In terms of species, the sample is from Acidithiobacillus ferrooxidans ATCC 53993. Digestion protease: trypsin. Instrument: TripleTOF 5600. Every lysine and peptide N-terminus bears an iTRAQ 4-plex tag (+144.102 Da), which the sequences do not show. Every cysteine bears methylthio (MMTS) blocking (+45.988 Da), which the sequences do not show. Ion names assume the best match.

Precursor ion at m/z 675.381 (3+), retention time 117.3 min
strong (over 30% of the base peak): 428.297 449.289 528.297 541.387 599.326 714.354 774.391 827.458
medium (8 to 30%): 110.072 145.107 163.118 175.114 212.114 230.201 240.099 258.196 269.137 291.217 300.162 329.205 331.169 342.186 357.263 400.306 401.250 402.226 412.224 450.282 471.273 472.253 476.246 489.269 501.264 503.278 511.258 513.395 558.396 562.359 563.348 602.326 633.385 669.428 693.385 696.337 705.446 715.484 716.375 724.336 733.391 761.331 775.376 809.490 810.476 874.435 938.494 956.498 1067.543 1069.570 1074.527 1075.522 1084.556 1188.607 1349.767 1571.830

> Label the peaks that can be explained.
471.273 y5, 528.297 y6 +G, 599.326 y7 +A, 300.162 y7²⁺, 714.354 y8 +D, 1084.556 y11 +EQI, 258.196 b1 +L, 357.263 b2 +V, 428.297 b3 +A, 541.387 b4 +I, 511.258 y6-NH3, 696.337 y8-H2O, 809.490 b7-H2O, 810.476 b7-NH3, 230.201 a1, 400.306 a3

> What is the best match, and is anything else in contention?
LVAIQTGIEQIDAGPAGAR
Conf.: secure, 99%